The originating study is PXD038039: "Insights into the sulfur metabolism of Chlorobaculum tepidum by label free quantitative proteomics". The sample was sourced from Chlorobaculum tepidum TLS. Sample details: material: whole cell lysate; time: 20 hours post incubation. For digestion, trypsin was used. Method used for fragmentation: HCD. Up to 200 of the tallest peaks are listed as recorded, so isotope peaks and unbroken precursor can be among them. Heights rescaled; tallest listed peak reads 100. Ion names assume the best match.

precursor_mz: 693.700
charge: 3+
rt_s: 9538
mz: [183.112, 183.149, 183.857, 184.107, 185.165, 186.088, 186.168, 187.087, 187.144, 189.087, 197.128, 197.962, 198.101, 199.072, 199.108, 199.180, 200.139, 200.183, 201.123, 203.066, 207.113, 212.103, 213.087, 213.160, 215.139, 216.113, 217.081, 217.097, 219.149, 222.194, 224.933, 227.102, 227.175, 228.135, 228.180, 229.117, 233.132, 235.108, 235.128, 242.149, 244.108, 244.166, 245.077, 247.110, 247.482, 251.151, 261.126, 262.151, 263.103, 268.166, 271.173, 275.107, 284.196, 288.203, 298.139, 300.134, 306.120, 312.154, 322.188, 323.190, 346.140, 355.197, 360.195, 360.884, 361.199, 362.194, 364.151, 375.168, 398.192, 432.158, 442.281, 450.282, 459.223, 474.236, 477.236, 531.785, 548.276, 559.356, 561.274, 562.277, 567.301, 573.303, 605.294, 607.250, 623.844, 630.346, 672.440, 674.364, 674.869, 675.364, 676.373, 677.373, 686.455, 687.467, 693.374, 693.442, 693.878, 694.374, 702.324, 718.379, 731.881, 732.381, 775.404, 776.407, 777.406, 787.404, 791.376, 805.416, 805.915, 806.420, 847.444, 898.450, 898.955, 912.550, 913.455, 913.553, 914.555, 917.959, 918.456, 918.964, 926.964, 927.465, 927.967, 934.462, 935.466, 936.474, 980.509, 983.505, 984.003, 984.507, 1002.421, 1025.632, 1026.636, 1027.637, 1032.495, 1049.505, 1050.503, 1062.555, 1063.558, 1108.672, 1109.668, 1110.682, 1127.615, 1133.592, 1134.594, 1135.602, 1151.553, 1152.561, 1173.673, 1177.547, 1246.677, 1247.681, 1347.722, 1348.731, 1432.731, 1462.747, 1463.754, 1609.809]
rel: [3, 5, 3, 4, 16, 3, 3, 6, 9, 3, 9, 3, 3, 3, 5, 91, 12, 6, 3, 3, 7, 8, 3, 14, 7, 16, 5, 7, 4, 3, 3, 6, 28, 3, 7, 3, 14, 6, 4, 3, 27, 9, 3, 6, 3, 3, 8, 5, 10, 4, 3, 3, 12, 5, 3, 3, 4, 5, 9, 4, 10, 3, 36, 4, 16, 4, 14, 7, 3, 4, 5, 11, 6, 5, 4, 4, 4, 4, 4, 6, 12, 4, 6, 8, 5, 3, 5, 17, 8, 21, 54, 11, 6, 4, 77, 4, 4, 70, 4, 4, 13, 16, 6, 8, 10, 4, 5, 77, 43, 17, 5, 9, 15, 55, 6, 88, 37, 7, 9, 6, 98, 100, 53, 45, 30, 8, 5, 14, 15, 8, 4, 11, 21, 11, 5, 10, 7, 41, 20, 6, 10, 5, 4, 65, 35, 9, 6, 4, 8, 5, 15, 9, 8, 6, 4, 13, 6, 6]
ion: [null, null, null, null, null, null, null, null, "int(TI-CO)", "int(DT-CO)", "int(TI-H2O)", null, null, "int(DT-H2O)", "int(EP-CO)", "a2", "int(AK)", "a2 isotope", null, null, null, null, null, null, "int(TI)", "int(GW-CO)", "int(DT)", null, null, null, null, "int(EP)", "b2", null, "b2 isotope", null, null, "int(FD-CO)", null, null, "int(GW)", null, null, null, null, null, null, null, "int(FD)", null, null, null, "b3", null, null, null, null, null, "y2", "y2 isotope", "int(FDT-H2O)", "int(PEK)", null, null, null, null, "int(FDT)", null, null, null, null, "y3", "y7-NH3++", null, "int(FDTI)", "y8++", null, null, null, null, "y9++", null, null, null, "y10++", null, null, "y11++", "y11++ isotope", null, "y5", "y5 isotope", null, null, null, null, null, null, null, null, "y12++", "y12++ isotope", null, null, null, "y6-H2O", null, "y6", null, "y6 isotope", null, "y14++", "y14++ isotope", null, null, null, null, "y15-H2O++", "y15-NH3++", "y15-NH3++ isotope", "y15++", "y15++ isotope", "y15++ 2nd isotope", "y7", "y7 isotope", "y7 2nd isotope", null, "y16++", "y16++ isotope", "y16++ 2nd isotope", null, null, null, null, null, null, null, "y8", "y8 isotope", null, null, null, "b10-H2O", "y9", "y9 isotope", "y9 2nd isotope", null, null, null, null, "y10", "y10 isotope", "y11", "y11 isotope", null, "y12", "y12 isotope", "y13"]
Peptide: LLGWFDTIAKEEPEKFR, 0.99
Elemental formula: C98H147N23O27
Bond coverage: 14 of 16
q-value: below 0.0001
From protein: Chaperone protein HtpG (htpG, Q8KE61)
Residues: 355-371
Protein's organism: Chlorobaculum tepidum
Measured neutral mass: 2078.078 Da
Probably mixed in: IVM[Oxidation]LPETIALLR (2+, m/z 692.91): 213.160 -> b2, 288.203 -> y2, 360.195 -> b3, 686.455 -> y6, 912.550 -> y8, 1025.632 -> y9